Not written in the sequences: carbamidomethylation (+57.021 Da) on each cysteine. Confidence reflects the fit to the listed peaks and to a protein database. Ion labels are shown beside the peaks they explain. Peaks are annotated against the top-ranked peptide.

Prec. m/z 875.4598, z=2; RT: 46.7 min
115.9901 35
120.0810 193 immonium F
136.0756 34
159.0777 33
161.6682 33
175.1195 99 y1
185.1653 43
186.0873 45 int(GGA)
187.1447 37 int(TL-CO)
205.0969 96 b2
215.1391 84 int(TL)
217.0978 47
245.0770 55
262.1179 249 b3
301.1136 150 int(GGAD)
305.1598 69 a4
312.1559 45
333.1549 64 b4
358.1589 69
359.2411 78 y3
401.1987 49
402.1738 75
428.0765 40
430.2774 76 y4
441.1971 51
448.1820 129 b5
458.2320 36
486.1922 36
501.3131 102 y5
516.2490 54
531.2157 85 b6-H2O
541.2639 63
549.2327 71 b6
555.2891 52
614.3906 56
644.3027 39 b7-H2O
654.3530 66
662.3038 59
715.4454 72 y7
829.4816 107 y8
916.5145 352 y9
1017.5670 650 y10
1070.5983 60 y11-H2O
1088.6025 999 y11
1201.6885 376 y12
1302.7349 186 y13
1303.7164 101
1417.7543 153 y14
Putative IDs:
* FGGADTLATSNTIAAAIR | almost certain
Modified residues: none; Chemical formula: C75H124N22O26; Error: -0.4 ppm; Bond coverage: 14 of 17; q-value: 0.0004; Neutral mass: 1748.905 Da

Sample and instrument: Protein cleavage by trypsin. How were the spectra acquired? On Q Exactive HF, using HCD.